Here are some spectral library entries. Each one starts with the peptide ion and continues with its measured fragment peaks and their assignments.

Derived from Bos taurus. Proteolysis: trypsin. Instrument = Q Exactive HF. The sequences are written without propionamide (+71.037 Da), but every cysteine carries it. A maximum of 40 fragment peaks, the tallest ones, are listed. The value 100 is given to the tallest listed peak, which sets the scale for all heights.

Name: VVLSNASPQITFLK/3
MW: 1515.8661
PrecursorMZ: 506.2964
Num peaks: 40
110.071 14
115.087 12
120.081 79 immonium F
129.102 23 y1-H2O
130.086 16 y1-NH3
136.076 27
147.112 34 y1
160.043 12
171.149 100 a2
175.119 17
185.165 18 internal VL-CO
199.144 51 b2
199.180 16
201.123 11 internal LS
202.082 13 internal SN
213.161 14 internal VL
226.119 34 internal PQ
233.165 38
260.198 15 y2
273.119 12 internal SNA
303.565 12
339.204 14 internal PQI
407.265 14 y3
415.246 12 y7-NH3²⁺
416.289 13
423.757 73 y7²⁺
508.314 29 y4
565.311 12
584.338 20 b6
587.335 12
621.395 33 y5
643.415 24
692.405 15
702.390 17
714.450 23
732.427 12 y6-NH3
749.454 15 y6
762.388 16
846.509 84 y7
933.533 18 y8
Match confidence: 99%

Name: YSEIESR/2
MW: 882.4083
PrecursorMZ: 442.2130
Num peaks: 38
70.066 7
72.081 9
77.328 4
84.045 7 immonium E-H2O
84.081 11
86.097 46 immonium L/I
87.055 5
101.071 4
102.055 8 immonium E
110.071 7
120.081 8
128.456 5
129.102 10
136.076 100 immonium Y
136.087 8
147.113 11
167.082 12
175.118 6 y1
178.086 7
185.091 7
206.805 5
212.958 17
219.149 8
223.107 23 a2
233.095 13 b2-H2O
251.103 9 b2
258.021 5
262.151 15 y2
303.570 5
362.137 5 b3-H2O
381.184 9
391.192 9 y3
432.747 5
504.277 14 y4
510.232 11
633.316 19 y5
720.355 19 y6
721.350 7
Match confidence: 99%

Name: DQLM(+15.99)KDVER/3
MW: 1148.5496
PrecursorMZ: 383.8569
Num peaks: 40
84.044 37 immonium E-H2O
84.081 52 immonium K-NH3
86.097 100 immonium L/I
88.040 87 a1
110.071 24
120.081 50
129.102 61
130.086 23
133.060 83
147.112 23
175.120 72 y1
180.102 39
197.129 21
209.138 25
226.082 24 b2-H2O
226.118 51
227.065 27 b2-NH3
237.135 65
244.093 57 b2
269.148 22
286.151 41 y2-H2O
304.161 44 y2
319.708 26
323.678 24 y5²⁺
326.167 23
326.668 45
331.166 27
350.842 28
365.194 33
372.175 25
397.198 71 y6²⁺
403.226 50 y3
421.738 37 y7-CH4SO²⁺
453.740 78 y7²⁺
477.256 26
509.254 25 y8-NH3²⁺
518.253 54 y4
565.295 29
646.351 55 y5
666.346 27
Match confidence: 99%

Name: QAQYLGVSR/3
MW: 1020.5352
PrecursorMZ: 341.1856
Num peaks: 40
72.081 17 immonium V
84.045 10 immonium Q-NH3
84.081 8
86.097 100 immonium L/I
101.071 36 a1
110.071 6
120.081 17
129.103 15
130.087 9
131.118 5
136.076 19 immonium Y
143.118 4
147.113 21
157.133 4
175.119 10 y1
185.165 16
195.113 6
200.102 4 b2
213.124 5
213.160 9
215.140 8
226.156 5
242.151 9
244.165 45
245.126 4 y2-NH3
262.152 5 y2
303.556 5
311.137 10 b3-NH3
323.208 6
328.162 9 b3
333.190 8
361.220 4 y3
410.279 4
418.240 26 y4
440.289 5
445.249 5
473.219 4 b4-H2O
491.227 5 b4
665.376 5
940.388 4
Match confidence: 99%